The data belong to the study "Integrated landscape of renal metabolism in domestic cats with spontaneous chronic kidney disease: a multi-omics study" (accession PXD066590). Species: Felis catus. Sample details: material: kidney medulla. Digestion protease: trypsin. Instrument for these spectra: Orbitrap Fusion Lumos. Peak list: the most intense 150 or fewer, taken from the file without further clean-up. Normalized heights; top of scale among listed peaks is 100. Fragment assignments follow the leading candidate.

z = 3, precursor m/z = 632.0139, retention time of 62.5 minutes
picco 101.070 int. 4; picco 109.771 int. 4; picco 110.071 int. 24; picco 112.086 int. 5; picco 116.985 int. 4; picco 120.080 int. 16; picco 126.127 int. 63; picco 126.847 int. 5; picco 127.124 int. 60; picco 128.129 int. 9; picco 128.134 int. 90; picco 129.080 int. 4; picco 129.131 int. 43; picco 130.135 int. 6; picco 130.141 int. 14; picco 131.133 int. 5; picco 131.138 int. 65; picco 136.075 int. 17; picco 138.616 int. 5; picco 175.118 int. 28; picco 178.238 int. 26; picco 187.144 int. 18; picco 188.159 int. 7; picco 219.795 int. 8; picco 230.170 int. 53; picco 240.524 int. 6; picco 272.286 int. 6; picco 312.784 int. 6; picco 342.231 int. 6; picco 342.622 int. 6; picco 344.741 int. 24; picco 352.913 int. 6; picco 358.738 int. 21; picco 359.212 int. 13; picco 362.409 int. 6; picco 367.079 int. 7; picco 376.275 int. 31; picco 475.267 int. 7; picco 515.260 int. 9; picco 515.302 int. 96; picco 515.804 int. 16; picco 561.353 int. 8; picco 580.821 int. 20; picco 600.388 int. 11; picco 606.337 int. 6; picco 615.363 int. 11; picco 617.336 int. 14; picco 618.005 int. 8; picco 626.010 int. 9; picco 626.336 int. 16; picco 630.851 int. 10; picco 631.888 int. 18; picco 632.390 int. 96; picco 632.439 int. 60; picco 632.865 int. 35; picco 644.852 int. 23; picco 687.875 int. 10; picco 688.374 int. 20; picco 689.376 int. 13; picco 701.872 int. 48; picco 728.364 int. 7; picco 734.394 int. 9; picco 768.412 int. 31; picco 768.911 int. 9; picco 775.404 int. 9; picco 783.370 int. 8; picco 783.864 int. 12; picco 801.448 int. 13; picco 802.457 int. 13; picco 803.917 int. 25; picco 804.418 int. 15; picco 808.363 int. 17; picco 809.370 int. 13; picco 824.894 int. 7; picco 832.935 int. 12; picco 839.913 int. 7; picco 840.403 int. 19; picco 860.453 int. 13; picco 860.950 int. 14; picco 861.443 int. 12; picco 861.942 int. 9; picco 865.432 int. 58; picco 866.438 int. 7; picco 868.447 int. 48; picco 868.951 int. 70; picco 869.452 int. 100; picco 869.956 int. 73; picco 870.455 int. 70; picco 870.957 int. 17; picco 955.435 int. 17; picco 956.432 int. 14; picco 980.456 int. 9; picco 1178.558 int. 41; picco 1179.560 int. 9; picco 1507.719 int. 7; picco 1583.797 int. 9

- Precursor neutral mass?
  That works out to 1893.020 Da: (m/z − 1.00728) × 3.

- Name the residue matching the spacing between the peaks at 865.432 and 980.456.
  The gap amounts to 115.024; the matching residue is aspartate (D) at residue mass 115.027.

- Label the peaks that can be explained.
  101.070 (imm Q), 112.086 (imm R-NH3), 120.080 (imm F), 126.127 (reporter ion), 127.124 (reporter ion), 128.129 (reporter ion), 128.134 (reporter ion), 129.131 (reporter ion), 130.135 (reporter ion), 130.141 (reporter ion), 131.133 (reporter ion), 131.138 (reporter ion), 175.118 (y(1)+), 230.170 (whole tag), 358.738 (b(2)++), 359.212 (b(1)+), 475.267 (y(4)-NH3+), 515.302 (b(5)++), 515.804 (b(5)++ iso1), 580.821 (b(6)++), 606.337 (y(5)+), 626.010 (precursor-H2O+++), 626.336 (precursor-NH3+++), 644.852 (b(7)++), 701.872 (b(8)++), 734.394 (y(6)+), 768.412 (y(11)++), 768.911 (y(11)++ iso1), 775.404 (b(9)++), 803.917 (b(10)++), 804.418 (b(10)++ iso1), 860.453 (b(11)++), 860.950 (b(11)++ iso1), 865.432 (y(7)+), 866.438 (y(7)+ iso1), 980.456 (y(8)+), 1178.558 (y(10)+), 1179.560 (y(10)+ iso1)

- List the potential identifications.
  {"(+229.16)-EK(+229.16)PTDMQNFGLR": 0.99}

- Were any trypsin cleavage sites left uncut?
  Zero.

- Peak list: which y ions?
  y1, y5, y6, y7, y8, y10 and y11.